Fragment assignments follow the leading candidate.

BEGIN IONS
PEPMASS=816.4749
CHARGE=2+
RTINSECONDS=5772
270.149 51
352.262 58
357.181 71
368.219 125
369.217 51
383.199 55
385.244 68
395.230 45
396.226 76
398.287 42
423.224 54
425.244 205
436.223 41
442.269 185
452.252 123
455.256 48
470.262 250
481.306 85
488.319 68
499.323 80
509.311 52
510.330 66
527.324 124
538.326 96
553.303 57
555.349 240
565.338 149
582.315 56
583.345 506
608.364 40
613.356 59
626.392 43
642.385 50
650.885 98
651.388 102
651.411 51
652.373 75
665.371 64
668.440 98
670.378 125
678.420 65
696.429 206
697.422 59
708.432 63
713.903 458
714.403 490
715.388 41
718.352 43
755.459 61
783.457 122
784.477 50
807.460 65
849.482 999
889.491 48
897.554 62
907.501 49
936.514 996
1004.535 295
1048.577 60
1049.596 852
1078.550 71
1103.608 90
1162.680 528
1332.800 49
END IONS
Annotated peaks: 488.319 -> y4+, 651.388 -> y5+ +Y, 849.482 -> y7+ +PT, 425.244 -> y7++, 936.514 -> y8+ +S, 1049.596 -> y9+ +L, 1162.680 -> y10+ +L, 1332.800 -> y12+ +GL, 357.181 -> b4+, 470.262 -> b5+ +L, 583.345 -> b6+ +L, 696.429 -> b7+ +L, 783.457 -> b8+ +S, 452.252 -> b5-H2O+, 565.338 -> b6-H2O+, 678.420 -> b7-H2O+, 442.269 -> a5+, 555.349 -> a6+, 807.460 -> parent-H2O++
Proposed sequence: GLEGLLLSPTYLSLR
P(correct): 0.99
Next best: none
Modified residues: none; Formula: C75H126N18O22; Precursor mass error: +3.6 ppm; Bonds covered: 8 of 14; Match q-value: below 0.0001

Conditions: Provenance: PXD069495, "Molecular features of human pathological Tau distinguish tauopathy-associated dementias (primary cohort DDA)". Species: Homo sapiens. Sample conditions: material: cerebral cortex; clinical group: chronic traumatic encephalopathy; extract: sarkosyl-insoluble fraction. Enzyme used for proteolysis: trypsin. The spectra were recorded on timsTOF Pro.